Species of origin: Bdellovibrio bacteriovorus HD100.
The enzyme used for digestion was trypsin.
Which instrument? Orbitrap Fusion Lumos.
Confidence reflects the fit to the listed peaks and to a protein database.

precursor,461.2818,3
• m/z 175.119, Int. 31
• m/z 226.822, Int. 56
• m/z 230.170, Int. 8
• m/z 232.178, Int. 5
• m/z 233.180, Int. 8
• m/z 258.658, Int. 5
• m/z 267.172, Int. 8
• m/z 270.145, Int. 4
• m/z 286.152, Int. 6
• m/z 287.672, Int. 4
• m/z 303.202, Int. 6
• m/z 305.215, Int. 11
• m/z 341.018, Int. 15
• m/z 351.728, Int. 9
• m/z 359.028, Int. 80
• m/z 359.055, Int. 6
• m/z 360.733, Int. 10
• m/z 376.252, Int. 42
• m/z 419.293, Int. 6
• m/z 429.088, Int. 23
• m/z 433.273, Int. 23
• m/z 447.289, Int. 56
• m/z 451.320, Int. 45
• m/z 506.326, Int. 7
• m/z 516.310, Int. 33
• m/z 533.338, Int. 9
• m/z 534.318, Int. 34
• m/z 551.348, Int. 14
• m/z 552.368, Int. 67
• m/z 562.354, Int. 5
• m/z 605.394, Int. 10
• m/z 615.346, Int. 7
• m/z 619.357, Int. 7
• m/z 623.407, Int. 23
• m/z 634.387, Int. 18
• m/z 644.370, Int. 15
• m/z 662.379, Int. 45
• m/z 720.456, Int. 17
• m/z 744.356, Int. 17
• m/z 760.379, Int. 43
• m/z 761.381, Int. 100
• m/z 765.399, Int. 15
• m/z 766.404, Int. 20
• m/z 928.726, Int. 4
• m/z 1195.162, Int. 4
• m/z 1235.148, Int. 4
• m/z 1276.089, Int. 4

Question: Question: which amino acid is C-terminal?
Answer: Lysine, i.e. K.

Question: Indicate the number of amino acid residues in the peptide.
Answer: The peptide has 8 residues.

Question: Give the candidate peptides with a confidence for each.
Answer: [TMTpro]-AASQPATK[TMTpro]
ID confidence: secure, 99%

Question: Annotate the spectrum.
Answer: 270.145: internal PAT, 303.202: y(3)-18(2+), 305.215: intact tag, 351.728: y(4)-18(2+), 360.733: y(4)(2+), 376.252: b(1), 419.293: a(2), 447.289: b(2), 451.320: y(1), 506.326: a(3), 516.310: b(3)-18, 534.318: b(3), 552.368: y(2), 605.394: y(3)-18, 623.407: y(3), 634.387: a(4), 644.370: b(4)-18, 662.379: b(4), 720.456: y(4)

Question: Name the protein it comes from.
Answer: DUF3108 domain-containing protein (Bd1501, Q6MMX2), residues 64 to 71.